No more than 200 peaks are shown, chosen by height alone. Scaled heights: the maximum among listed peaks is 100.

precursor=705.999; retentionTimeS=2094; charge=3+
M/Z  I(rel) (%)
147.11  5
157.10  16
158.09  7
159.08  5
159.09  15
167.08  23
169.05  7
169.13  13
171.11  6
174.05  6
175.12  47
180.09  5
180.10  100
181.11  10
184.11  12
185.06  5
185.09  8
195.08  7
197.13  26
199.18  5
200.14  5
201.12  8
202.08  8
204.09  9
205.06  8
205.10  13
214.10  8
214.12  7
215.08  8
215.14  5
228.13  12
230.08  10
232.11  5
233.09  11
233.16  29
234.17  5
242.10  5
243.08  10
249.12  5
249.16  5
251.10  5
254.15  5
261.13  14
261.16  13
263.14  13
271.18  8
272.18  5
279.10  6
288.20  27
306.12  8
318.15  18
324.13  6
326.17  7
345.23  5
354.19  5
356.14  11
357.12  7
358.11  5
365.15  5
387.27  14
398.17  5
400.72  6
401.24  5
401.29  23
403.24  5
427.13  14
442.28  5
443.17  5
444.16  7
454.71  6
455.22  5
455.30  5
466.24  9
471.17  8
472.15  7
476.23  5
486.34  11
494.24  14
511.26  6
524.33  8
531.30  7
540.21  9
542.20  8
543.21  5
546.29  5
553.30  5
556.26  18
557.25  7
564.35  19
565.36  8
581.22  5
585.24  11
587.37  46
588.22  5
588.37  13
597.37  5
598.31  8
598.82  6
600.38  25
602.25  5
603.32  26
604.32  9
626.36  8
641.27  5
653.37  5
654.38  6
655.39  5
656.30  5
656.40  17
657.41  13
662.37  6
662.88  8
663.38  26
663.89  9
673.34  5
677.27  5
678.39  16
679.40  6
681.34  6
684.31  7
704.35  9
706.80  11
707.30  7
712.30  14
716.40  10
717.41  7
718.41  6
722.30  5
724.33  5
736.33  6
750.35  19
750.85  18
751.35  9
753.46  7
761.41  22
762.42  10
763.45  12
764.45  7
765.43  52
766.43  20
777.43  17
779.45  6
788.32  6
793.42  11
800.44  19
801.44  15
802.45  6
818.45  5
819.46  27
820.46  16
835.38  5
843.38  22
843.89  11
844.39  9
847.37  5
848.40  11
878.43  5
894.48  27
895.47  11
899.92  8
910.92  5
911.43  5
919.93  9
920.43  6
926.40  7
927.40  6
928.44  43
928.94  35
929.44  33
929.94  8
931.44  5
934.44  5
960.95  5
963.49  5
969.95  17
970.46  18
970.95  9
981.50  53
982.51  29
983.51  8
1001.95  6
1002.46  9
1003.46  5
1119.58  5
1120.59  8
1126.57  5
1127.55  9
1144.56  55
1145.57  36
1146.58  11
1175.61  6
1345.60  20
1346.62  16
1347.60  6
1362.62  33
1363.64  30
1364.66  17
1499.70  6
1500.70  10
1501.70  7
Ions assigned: 175.12 (y1), 288.20 (y2), 401.29 (y3), 564.35 (y4), 678.39 (y5), 765.43 (y6), 981.50 (y8), 1144.56 (y9), 1362.62 (y10), 1499.70 (y11), 750.35 (y11++), 843.38 (y13++), 899.92 (y14++), 928.44 (y15++), 1001.95 (y16++), 261.13 (b2), 318.15 (b3), 158.09 (y1-NH3), 271.18 (y2-NH3), 963.49 (y8-H2O), 1345.60 (y10-NH3), 919.93 (y15-NH3++), 969.95 (y16-CH4SO++), 197.13 (b2-CH4SO), 254.15 (b3-CH4SO), 228.13 (internal GLG), 306.12 (internal GEH-H2O), 324.13 (internal GEH), 365.15 (internal SNY), 542.20 (internal GEHW[Dioxidation]), 159.09 (W immonium), 543.21 (internal GEHW[Dioxidation] isotope), 565.36 (y4 isotope), 750.85 (y11++ isotope), 751.35 (y11++ 2nd isotope), 766.43 (y6 isotope), 920.43 (y15-NH3++ isotope), 928.94 (y15++ isotope), 929.44 (y15++ 2nd isotope), 929.94 (y15++ 3rd isotope), 982.51 (y8 isotope), 983.51 (y8 2nd isotope), 1002.46 (y16++ isotope), 1145.57 (y9 isotope), 1146.58 (y9 2nd isotope), 1500.70 (y11 isotope), 1501.70 (y11 2nd isotope)
Candidate: LM[Oxidation]GLGEHW[Dioxidation]YSESNYILR
Estimated probability: 90%
Formula: C94H138N24O30S; Theoretical neutral mass: 2114.9731 Da; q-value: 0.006; From protein: Larval serum protein 1 alpha chain (Lsp1alpha, P11995); Position in protein: 257-273; Taxon: Drosophila melanogaster; Order taken from the database: G5-E6, S10-E11

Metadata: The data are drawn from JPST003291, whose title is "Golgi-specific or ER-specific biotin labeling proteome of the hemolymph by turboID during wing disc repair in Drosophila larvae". Sample: Drosophila melanogaster. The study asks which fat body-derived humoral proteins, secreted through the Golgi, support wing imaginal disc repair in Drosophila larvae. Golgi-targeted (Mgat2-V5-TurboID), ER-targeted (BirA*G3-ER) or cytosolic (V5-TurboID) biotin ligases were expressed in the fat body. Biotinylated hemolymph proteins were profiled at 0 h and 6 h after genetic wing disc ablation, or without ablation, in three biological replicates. Recorded for this sample: material: larval hemolymph; genotype: fat body Mgat2-V5-TurboID (Golgi-targeted); treatment: wing disc ablation. The peptides result from digestion with trypsin. Instrument: Q Exactive, HCD.